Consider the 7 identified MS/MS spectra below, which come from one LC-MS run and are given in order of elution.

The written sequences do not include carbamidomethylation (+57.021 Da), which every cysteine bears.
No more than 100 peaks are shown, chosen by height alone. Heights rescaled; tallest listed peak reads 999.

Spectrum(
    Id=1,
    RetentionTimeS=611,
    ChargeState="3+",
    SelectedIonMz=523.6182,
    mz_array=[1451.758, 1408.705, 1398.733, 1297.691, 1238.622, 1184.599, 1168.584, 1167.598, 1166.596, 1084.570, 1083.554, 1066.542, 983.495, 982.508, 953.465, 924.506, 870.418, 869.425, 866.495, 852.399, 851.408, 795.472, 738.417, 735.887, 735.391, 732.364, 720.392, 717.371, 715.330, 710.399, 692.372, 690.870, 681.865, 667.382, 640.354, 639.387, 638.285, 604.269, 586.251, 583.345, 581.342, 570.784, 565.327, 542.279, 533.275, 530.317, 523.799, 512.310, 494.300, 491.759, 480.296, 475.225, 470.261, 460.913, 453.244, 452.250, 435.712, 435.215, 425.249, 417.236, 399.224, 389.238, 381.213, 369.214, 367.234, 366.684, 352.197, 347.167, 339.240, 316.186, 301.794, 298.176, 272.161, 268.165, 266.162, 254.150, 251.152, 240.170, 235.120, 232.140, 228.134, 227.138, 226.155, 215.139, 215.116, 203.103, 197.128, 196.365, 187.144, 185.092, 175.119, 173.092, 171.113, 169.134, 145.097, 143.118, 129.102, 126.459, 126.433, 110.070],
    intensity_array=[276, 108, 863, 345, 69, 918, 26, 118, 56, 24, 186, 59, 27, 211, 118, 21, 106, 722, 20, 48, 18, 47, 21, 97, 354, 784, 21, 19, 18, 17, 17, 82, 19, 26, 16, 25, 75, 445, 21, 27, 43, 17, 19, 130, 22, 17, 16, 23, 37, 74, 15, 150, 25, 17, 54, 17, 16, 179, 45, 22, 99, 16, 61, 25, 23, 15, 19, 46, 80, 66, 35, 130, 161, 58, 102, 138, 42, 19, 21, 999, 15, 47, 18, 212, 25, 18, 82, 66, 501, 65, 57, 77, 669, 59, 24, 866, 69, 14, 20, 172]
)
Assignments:
y1: 175.119
y2: 232.140
y3: 347.167
y4: 475.225
y5: 604.269
y6: 732.364
y6++: 366.684
y7: 869.425
y7++: 435.215
y8: 982.508
y8++: 491.759
y9: 1083.554
y9++: 542.279
y10: 1184.599
y11: 1297.691
y12: 1398.733
y13++: 735.391
b2: 171.113
b3: 272.161
y2-NH3: 215.116
y6-NH3: 715.330
y7-H2O: 851.408
y7-NH3: 852.399
y9-H2O++: 533.275
y10-H2O: 1166.596
y12-H2O++: 690.870
y13-H2O: 1451.758
b3-H2O: 254.150
b4-H2O: 367.234
a2: 143.118
internal AT-CO: 145.097
internal AT: 173.092
internal TT-H2O: 185.092
internal TL-CO: 187.144
internal TL-H2O: 197.128
internal TT: 203.103
internal TL: 215.139
internal LH: 251.152
internal HK: 266.162
internal TLT-H2O: 298.176
internal TLT: 316.186
internal TLH: 352.197
internal TLTT: 417.236
internal TTLH: 453.244
internal TLHK: 480.296
imm(H): 110.070
y13++ isotope: 735.887
Best candidate: VATLTTLHKEQDGR
Probability correct: 0.99
Mass error: +0.6 ppm
Matched intensity: 84%
Residues whose order the peaks leave open: none

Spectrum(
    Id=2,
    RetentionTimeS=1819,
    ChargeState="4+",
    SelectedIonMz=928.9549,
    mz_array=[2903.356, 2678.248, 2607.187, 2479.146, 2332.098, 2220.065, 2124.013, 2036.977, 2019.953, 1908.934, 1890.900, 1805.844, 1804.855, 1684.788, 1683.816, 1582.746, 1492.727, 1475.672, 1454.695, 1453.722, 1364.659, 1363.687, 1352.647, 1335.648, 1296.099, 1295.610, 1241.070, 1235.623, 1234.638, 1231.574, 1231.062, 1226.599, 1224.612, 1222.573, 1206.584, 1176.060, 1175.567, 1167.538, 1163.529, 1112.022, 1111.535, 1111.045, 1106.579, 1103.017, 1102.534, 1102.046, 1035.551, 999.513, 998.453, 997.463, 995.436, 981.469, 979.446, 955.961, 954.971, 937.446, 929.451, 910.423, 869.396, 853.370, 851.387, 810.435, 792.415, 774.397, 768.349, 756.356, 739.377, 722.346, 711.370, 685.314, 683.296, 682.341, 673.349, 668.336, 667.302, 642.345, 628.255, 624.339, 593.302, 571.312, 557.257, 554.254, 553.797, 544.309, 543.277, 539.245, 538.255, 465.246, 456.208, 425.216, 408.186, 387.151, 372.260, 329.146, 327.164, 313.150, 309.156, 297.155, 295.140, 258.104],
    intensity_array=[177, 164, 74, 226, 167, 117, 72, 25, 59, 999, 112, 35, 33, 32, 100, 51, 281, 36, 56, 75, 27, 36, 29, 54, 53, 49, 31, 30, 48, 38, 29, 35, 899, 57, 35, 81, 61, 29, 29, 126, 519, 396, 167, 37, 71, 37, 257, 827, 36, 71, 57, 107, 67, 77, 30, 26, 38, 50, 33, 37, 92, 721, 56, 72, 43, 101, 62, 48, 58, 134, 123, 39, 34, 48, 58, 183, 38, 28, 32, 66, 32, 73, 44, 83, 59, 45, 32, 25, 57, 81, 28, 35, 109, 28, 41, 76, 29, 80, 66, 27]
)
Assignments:
y3: 372.260
y5: 544.309
y6: 673.349
y7: 774.397
y9: 999.513
y11: 1224.612
y13: 1453.722
y14: 1582.746
y15: 1683.816
y17: 1908.934
y17++: 954.971
y18: 2036.977
y19: 2124.013
y20++: 1111.045
y21++: 1175.567
y22: 2479.146
y23: 2607.187
y24: 2678.248
y26: 2903.356
b5: 571.312
b6: 642.345
b8: 810.435
b10: 1035.551
b11: 1106.579
b11++: 553.797
b12: 1234.638
b13: 1363.687
b13++: 682.341
b14: 1492.727
b17: 1804.855
y12-NH3: 1335.648
y12-NH3++: 668.336
y17-H2O: 1890.900
y18-NH3: 2019.953
y20-H2O++: 1102.046
y20-NH3++: 1102.534
y21-H2O: 2332.098
y22-H2O++: 1231.062
y23-NH3++: 1295.610
b6-H2O: 624.339
b8-H2O: 792.415
b14-NH3: 1475.672
internal PSQ-H2O: 295.140
internal APQ: 297.155
internal PQT-H2O: 309.156
internal PSQ: 313.150
internal PQT: 327.164
internal AQE: 329.146
internal QEE: 387.151
internal PQAQ: 425.216
internal PQTE: 456.208
internal PAPQA: 465.246
internal PQAQE: 554.254
internal PQTET: 557.257
internal PAPQAQ: 593.302
internal PQTEGD: 628.255
internal PQAQEE: 683.296
internal PQTETQ: 685.314
y21++ isotope: 1176.060
b17 isotope: 1805.844
Best candidate: VKLDDAPAPQAQEEPSQPQTETQPQPQTEGDKPK
Probability correct: 0.99
Mass error: +1.1 ppm
Matched intensity: 76%
Residues whose order the peaks leave open: V1-D5, P7-A8, P9-Q10, P18-Q19, T22-Q23, P24-Q25, P26-Q27, G30-D31, K32-K34

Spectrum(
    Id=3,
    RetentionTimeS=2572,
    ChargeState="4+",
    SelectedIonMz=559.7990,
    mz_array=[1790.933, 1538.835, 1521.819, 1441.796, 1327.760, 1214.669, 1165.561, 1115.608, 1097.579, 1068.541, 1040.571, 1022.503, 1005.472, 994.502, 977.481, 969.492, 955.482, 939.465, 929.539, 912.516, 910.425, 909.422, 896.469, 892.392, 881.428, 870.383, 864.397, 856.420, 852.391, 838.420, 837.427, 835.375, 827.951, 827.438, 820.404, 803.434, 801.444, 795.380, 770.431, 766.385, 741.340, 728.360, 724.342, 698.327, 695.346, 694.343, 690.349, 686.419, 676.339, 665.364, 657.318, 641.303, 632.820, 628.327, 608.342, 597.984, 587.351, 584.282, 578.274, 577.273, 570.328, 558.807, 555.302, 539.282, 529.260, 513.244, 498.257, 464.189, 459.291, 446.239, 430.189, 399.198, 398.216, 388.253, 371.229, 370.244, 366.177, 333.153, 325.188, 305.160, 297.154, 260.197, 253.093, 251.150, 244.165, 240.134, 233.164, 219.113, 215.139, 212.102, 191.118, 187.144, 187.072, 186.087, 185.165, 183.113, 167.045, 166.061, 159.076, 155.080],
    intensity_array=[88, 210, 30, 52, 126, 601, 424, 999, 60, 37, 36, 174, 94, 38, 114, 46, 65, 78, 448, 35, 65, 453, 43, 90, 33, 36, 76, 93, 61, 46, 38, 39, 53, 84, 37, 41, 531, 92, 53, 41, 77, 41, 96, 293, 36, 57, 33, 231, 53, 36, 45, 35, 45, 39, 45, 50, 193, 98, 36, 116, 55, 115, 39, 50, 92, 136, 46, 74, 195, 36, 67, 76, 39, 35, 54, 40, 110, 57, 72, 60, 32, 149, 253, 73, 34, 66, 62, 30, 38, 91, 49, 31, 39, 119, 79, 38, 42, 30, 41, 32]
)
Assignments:
y2: 260.197
y3: 388.253
y4: 459.291
y5: 587.351
y6: 686.419
y7: 801.444
y8: 929.539
y10: 1115.608
y11: 1214.669
y12: 1327.760
y13: 1441.796
y14: 1538.835
y15++: 827.438
y16: 1790.933
b3: 186.087
b4: 333.153
b5: 446.239
b7: 698.327
b8: 795.380
b9: 909.422
b10: 1022.503
y3-H2O: 370.244
y3-NH3: 371.229
y5-NH3: 570.328
y8-NH3: 912.516
y9-H2O: 1040.571
y10-H2O: 1097.579
y14-NH3: 1521.819
b9-NH3: 892.392
b10-NH3: 1005.472
a4: 305.160
a9: 881.428
a10: 994.502
parent-H2O++++: 555.302
internal GE-CO: 159.076
internal GE: 187.072
internal AF-CO: 191.118
internal PN: 212.102
internal AF: 219.113
internal IH: 251.150
internal HD: 253.093
internal PNL: 325.188
internal IHD: 366.177
internal FIH: 398.216
internal HDPN: 464.189
internal FIHD: 513.244
b9 isotope: 910.425
Best candidate: GGAFIHDPNLVGEKDVQAQIK
Probability correct: 0.99
Mass error: +0.9 ppm
Matched intensity: 68%
Residues whose order the peaks leave open: G1-A3, G12-E13, I20-K21

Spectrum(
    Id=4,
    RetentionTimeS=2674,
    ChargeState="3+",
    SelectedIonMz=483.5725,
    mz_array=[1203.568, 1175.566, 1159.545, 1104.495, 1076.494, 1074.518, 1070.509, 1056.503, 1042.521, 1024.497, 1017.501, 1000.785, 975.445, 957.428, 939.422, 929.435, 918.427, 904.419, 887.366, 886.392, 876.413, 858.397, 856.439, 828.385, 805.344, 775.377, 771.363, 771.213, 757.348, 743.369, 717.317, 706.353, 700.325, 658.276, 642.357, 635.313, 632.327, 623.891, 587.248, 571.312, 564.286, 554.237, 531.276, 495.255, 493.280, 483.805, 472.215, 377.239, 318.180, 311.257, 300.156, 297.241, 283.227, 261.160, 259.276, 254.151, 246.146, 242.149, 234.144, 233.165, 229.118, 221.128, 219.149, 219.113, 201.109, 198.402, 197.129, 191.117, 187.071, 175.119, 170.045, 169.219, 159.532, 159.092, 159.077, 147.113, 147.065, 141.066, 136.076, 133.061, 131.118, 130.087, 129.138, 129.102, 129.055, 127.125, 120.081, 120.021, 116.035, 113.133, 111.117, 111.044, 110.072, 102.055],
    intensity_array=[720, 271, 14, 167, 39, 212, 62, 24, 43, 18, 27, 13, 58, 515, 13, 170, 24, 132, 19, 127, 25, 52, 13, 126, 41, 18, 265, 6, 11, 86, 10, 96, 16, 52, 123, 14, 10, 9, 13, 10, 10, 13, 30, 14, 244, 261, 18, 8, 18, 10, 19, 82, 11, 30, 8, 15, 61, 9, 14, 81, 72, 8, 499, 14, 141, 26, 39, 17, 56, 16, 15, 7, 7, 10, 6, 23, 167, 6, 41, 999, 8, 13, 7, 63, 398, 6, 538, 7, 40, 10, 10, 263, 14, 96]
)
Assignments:
y1: 133.061
y2: 246.146
b3: 318.180
b7: 775.377
b8: 904.419
b9: 1017.501
b10: 1074.518
b11: 1203.568
y1-NH3: 116.035
y2-NH3: 229.118
b5-H2O: 472.215
a2: 219.149
a11: 1175.566
internal AD-CO: 159.077
internal AD: 187.071
internal FA-CO: 191.117
internal FA: 219.113
internal ELG: 300.156
imm(E): 102.055
imm(F): 120.081
Best candidate: VFADGREELGEIN
Probability correct: 0.99
Mass error: +0.9 ppm
Matched intensity: 46%
Residues whose order the peaks leave open: V1-A3, D4-E7

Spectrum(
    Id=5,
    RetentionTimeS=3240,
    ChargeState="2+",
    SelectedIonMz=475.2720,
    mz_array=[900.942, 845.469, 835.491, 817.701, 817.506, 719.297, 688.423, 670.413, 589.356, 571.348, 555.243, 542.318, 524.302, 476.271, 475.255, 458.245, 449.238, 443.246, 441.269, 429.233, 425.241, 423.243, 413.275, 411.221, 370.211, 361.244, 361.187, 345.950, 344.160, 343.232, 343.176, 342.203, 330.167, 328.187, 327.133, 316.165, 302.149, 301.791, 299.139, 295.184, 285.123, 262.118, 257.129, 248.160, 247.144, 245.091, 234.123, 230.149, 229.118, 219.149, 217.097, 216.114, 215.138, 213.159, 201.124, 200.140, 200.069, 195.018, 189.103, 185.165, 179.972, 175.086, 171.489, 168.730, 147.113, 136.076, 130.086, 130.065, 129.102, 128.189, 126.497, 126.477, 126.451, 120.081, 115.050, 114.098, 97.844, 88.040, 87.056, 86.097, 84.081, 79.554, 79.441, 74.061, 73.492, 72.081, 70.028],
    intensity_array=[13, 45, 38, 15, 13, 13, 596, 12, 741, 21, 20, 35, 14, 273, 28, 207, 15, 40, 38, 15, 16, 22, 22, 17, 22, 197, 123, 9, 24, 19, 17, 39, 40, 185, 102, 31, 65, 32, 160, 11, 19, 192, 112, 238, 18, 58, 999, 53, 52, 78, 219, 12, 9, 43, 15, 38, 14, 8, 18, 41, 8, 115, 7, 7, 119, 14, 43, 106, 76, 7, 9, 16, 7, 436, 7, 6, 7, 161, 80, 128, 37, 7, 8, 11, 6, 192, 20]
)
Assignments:
y1: 147.113
y2: 248.160
y3: 361.244
y5: 589.356
y5++: 295.184
y6: 688.423
y7: 835.491
b2: 262.118
b3: 361.187
y1-H2O: 129.102
y1-NH3: 130.086
y2-H2O: 230.149
y3-H2O: 343.232
y5-H2O: 571.348
y6-H2O: 670.413
b2-NH3: 245.091
b3-H2O: 343.176
b3-NH3: 344.160
a1: 87.056
a2: 234.123
internal VI-CO: 185.165
internal ID-CO: 201.124
internal VI: 213.159
internal LT: 215.138
internal FV-CO: 219.149
internal ID: 229.118
internal FV: 247.144
internal VID: 328.187
internal DLT: 330.167
internal IDL: 342.203
internal VIDL: 441.269
internal IDLT: 443.246
internal FVID: 475.255
imm(V): 72.081
imm(T): 74.061
imm(K-NH3): 84.081
imm(L/I): 86.097
imm(D): 88.040
imm(F): 120.081
Best candidate: NFVIDLTK
Probability correct: 0.99
Mass error: +1.5 ppm
Matched intensity: 73%
Residues whose order the peaks leave open: I4-D5

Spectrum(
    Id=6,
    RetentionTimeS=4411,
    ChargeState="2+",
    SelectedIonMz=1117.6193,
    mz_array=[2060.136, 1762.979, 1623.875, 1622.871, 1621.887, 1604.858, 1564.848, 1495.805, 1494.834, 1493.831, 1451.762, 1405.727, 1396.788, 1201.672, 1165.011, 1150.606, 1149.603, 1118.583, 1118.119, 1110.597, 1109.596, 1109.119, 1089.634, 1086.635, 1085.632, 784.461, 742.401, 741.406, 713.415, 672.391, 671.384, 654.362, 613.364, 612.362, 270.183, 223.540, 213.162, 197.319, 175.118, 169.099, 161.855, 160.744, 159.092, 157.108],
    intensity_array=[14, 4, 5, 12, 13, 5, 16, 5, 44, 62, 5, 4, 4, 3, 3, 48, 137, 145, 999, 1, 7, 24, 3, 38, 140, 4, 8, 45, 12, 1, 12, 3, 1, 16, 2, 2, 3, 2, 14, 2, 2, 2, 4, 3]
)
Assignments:
y1: 175.118
y7: 671.384
y8: 784.461
y11: 1085.632
y14: 1396.788
y15: 1493.831
b2: 213.162
b3: 270.183
b5: 612.362
b6: 741.406
b10: 1149.603
b20: 2060.136
y1-H2O: 157.108
y7-NH3: 654.362
y16-H2O: 1604.858
a6: 713.415
parent-NH3++: 1109.119
internal PA: 169.099
imm(W): 159.092
b5 isotope: 613.364
y7 isotope: 672.391
y11 isotope: 1086.635
b10 isotope: 1150.606
y15 isotope: 1494.834
Best candidate: VLGWREPPVDSTLLGPAALSR
Probability correct: 0.90
Mass error: +1.0 ppm
Matched intensity: 34%
Residues whose order the peaks leave open: V1-L2, W4-R5, P8-D10, S11-L13, G15-S20

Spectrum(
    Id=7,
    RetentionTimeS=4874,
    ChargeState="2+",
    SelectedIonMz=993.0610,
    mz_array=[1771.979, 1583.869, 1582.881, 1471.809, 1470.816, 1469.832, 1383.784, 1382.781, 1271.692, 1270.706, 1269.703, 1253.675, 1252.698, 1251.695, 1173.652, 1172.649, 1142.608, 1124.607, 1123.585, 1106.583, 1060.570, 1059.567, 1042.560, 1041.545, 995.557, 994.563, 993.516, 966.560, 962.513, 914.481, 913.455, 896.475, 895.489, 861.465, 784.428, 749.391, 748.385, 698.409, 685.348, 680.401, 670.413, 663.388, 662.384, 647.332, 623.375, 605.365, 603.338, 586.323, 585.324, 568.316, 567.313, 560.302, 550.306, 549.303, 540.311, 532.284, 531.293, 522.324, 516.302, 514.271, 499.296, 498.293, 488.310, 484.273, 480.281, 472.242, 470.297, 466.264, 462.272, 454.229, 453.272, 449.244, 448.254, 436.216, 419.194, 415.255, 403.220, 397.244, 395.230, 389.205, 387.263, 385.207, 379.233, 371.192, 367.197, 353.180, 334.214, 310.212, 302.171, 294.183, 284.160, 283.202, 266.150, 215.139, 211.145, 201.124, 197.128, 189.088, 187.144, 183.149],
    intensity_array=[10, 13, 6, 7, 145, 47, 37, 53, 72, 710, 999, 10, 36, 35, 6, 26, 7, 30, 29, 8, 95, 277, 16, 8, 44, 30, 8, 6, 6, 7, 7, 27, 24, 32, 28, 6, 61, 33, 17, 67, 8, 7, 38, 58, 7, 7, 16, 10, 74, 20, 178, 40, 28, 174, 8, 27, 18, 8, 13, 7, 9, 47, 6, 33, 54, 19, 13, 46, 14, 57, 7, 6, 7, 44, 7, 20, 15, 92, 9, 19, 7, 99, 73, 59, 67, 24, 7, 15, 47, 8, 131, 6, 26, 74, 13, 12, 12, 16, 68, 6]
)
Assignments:
y5: 560.302
y6: 647.332
y7: 748.385
y8: 861.465
y9: 962.513
y10: 1059.567
y11: 1172.649
y12: 1269.703
y13: 1382.781
y14: 1469.832
y15: 1582.881
b2: 215.139
b3: 302.171
b4: 403.220
b5: 516.302
b6: 603.338
y10-H2O: 1041.545
y12-H2O: 1251.695
b2-H2O: 197.128
b3-H2O: 284.160
b4-H2O: 385.207
b5-H2O: 498.293
b6-H2O: 585.324
b7-H2O: 698.409
a2: 187.144
a5: 488.310
internal IP-CO: 183.149
internal ST: 189.088
internal IS: 201.124
internal IP: 211.145
internal STLS: 389.205
internal ISTL: 415.255
internal PLPTL: 522.324
internal PLPTLT: 623.375
b5-H2O isotope: 499.296
b6-H2O isotope: 586.323
y7 isotope: 749.391
y10 isotope: 1060.570
y11 isotope: 1173.652
y12-H2O isotope: 1252.698
y12 isotope: 1270.706
y13 isotope: 1383.784
Best candidate: TISTLSIPLPTLTSGQVEK
Probability correct: 0.99
Mass error: -0.9 ppm
Matched intensity: 64%
Residues whose order the peaks leave open: T1-I2, G15-K19

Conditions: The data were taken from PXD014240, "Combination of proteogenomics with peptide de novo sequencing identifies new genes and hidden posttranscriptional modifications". The sample is from Sordaria macrospora. The sample: strain: R19027 (wild type); genotype: wild type; genome: PRJNA391581; material: mycelium; time: 7 days; medium: BMM liquid medium; method: trypsin digestion, pH 8. Peptides were produced with trypsin as the protease.